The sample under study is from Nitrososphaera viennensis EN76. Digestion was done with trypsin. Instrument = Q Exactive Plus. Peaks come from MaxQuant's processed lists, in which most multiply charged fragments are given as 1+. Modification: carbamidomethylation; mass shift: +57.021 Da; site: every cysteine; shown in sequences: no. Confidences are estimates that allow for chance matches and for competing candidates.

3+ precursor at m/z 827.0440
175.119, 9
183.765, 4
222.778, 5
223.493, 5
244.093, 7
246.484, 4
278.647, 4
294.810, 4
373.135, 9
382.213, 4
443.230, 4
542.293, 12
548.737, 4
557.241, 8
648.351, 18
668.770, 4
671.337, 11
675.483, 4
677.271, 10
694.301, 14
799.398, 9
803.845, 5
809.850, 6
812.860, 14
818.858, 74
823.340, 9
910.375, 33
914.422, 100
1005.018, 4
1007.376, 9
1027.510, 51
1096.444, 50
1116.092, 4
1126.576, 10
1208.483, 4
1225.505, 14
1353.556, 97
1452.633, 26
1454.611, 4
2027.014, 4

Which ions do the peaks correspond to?
  914.42 b(8)
  1353.56 y(11)
  1027.51 b(9)
  1096.44 y(8)
  910.38 y(7)
  1452.63 y(12)
  1225.51 y(9)
  694.30 y(5)
  542.29 b(5)
  671.34 b(6)
  1126.58 b(10)
  799.40 b(7)
  373.14 internal EQD
  823.34 y(6)
  557.24 y(4)
  244.09 internal NE
  548.74 y(8)++
  668.77 y(11)-NH3++
  1208.48 y(9)-NH3
  443.23 b(4)

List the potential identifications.
KANEVEQDIVGAEWSEHCSYK [99%]

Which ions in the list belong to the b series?
b4, b5, b6, b7, b8, b9 and b10.